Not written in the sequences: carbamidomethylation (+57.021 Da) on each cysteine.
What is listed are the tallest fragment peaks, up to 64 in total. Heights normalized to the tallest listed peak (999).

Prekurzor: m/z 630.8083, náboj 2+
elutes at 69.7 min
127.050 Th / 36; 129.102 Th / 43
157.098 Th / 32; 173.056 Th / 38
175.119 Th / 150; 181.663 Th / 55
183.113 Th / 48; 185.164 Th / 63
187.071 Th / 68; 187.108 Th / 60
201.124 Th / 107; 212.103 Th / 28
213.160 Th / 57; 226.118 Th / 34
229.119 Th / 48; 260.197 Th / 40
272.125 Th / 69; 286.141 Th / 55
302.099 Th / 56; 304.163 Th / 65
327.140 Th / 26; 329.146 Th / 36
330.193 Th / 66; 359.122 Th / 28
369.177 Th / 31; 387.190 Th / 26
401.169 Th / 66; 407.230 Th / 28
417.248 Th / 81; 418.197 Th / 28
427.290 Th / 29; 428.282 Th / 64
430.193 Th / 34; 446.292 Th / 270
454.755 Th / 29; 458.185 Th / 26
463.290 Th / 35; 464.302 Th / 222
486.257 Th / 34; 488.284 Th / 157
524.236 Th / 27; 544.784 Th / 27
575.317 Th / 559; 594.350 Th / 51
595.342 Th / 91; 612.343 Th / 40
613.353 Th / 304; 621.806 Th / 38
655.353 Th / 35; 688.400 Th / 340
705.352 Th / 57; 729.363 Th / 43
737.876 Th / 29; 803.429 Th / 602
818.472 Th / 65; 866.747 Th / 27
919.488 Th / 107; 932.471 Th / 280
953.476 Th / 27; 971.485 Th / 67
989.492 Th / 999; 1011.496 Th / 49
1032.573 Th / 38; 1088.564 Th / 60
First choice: GDVGEDISALER
ID confidence: 99%
Theoretical neutral mass: 1259.5994 Da
Matched intensity: 65%
Backbone bonds with an ion: 10 of 11
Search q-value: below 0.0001
From protein: 1-deoxy-D-xylulose-5-phosphate synthase (dxs, P9WNS3)
Protein positions: 474-485
Measured neutral mass: 1259.602 Da
Residues whose order the peaks leave open: G1-D2
Peaks accounted for: 129.102 internal-VG-CO | 157.098 internal-VG | 173.056 b2 | 175.119 y1 | 183.113 internal-IS-H2O | 187.071 internal-GE | 201.124 internal-IS | 229.119 internal-DI | 272.125 b3 | 286.141 internal-VGE | 302.099 internal-GED | 304.163 y2 | 329.146 b4 | 387.190 internal-DISA | 401.169 internal-DVGE | 417.248 y3 | 430.193 a5 | 458.185 b5 | 488.284 y4 | 544.784 y10++ | 575.317 y5 | 621.806 parent-H2O++ | 688.400 y6 | 803.429 y7 | 932.471 y8 | 971.485 y9-H2O | 989.492 y9 | 1088.564 y10

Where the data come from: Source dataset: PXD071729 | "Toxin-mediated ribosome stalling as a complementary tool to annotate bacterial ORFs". Taxonomy: Mycobacterium tuberculosis H37Rv. enzyme=trypsin. Data acquired on Orbitrap Eclipse.